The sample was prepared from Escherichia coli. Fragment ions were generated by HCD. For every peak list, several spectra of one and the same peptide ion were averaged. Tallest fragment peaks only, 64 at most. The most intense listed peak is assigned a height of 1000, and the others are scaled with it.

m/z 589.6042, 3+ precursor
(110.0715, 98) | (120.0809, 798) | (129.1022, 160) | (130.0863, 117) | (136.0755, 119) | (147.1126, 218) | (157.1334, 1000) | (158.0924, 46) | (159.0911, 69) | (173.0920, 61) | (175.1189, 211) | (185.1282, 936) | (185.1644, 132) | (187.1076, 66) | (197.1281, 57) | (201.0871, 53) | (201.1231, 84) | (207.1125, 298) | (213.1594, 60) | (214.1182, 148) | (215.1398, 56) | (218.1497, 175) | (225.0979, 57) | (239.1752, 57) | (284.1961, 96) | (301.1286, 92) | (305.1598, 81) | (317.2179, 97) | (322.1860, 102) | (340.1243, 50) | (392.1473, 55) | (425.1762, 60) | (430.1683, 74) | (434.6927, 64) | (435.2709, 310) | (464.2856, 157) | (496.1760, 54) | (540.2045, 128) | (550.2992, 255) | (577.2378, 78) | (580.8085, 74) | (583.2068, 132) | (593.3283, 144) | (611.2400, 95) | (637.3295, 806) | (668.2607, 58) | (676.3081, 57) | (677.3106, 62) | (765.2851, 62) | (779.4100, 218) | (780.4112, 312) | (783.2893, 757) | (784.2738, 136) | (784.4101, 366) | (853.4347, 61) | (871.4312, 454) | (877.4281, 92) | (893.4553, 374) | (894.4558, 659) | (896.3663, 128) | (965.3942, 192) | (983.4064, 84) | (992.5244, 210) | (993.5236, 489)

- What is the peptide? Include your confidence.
  AESHDAGDISFSDIFR
Confidence: 99%
Runners-up: none

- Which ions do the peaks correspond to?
  175.1189 → y1
322.1860 → y2
435.2709 → y3
550.2992 → y4
637.3295 → y5
871.4312 → y7
201.0871 → b2
425.1762 → b4
540.2045 → b5
611.2400 → b6
668.2607 → b7
783.2893 → b8
392.1473 → b8 2+
896.3663 → b9
983.4064 → b10
158.0924 → y1-NH3
305.1598 → y2-NH3
765.2851 → b8-H2O
965.3942 → b10-H2O
173.0920 → a2
201.1231 → int IS
225.0979 → int SH
340.1243 → int SHD
110.0715 → imm(H)
120.0809 → imm(F)

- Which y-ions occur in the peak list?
  y1, y2, y3, y4, y5 and y7.

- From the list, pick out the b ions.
  b2, b4, b5, b6, b7, b8, b9 and b10.

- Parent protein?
  Uncharacterized lipoprotein GfcD (gfcD, P75882), residues 185 to 200.